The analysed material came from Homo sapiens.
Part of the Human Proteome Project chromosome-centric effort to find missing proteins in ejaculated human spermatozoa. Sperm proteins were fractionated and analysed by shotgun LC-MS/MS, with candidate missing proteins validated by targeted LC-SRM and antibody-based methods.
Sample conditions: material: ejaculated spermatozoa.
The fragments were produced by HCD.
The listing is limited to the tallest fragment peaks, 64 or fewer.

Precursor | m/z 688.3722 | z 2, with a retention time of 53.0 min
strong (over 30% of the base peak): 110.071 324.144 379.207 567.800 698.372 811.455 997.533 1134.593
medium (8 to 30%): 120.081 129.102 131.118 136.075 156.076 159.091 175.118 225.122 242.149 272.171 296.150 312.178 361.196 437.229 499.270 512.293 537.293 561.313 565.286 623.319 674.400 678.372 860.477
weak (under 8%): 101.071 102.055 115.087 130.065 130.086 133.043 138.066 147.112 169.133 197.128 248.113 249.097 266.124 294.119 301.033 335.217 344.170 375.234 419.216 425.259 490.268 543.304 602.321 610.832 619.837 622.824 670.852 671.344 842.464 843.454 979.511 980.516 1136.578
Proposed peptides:
1. LQHWLWSIRH: 99%
Precursor neutral mass: 1374.730 Da
Residues the ladder does not order: L1-Q2
Ion assignments: imm. Q at 101.071, imm. H at 110.071, y1-H2O at 138.066, y1 at 156.076, imm. W at 159.091, b2-NH3 at 225.122, b2 at 242.149, internal QH at 266.124, internal HW-CO at 296.150, y2 at 312.178, internal HW at 324.144, b3-H2O at 361.196, b3 at 379.207, y3 at 425.259, internal HWL at 437.229, y7-H2O^2 at 490.268, y7^2 at 499.270, y4 at 512.293, a4 at 537.293, internal WSIR at 543.304, b4 at 565.286, y8^2 at 567.800, b9-NH3^2 at 602.321, b9^2 at 610.832, y9-H2O^2 at 622.824, y9-NH3^2 at 623.319, b5 at 678.372, y5 at 698.372, y6 at 811.455, y7-NH3 at 980.516, y7 at 997.533, y8 at 1134.593